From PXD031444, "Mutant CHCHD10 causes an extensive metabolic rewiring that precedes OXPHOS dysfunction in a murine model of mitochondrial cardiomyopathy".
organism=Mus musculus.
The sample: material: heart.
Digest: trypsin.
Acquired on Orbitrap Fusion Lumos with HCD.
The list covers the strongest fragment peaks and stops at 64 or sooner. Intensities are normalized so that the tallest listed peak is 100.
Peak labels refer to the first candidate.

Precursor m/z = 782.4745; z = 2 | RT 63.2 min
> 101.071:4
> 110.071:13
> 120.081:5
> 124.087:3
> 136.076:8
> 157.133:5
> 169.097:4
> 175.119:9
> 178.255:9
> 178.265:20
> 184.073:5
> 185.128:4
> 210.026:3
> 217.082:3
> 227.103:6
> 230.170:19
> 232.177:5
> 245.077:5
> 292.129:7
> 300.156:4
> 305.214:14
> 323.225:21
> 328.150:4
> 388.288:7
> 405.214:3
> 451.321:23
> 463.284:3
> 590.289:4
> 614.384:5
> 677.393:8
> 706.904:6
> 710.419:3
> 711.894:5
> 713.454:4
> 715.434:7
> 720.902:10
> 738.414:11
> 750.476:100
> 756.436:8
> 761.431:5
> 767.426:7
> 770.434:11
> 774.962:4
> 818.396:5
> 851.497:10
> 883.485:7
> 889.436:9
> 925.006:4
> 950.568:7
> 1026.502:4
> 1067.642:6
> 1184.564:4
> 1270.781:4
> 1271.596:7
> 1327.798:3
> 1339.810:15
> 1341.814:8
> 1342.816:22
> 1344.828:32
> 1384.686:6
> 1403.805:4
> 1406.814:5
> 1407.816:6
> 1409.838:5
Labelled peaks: y1 (451.321); y2 (614.384); y3 (713.454); b2 (463.284); b4 (738.414); b5 (851.497); b6 (950.568); a4 (710.419); imm. Q (101.071); imm. F (120.081); imm. Y (136.076); whole tag (305.214)
Best candidate: [TMTpro]-GTFQIVYK[TMTpro]
Probability correct: 90%
Modifications: a TMTpro tag on the N-terminus and a TMTpro tag on K8; Calculated mass: 1562.9318 Da; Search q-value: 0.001; Species: Mus musculus; Stretches of unproven order: G1-T2, F3-Q4